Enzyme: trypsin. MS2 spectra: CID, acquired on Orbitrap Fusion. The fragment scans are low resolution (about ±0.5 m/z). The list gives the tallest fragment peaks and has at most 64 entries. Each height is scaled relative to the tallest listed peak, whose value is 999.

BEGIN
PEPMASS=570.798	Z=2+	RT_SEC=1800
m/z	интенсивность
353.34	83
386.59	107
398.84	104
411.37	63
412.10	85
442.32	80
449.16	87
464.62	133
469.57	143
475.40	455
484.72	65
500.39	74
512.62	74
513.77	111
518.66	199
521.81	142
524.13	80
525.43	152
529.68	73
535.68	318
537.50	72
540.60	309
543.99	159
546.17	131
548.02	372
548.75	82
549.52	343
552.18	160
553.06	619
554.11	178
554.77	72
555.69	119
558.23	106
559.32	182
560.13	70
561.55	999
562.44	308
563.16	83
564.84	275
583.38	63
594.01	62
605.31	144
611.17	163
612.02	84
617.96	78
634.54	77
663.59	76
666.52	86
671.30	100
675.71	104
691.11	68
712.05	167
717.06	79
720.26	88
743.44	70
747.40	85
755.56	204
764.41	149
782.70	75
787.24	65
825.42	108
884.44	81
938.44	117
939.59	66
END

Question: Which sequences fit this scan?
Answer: EQQGSAELLR(+10.01) (98%)

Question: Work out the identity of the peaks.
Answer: 411.37 y3 | 442.32 y8++ | 540.60 y4 | 561.55 prec-H2O++ | 583.38 b6-H2O | 755.56 y7 | 825.42 b8-H2O

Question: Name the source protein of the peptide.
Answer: MKIAA0225 protein (Nup205, Q6ZQG1), residues 1625 to 1634.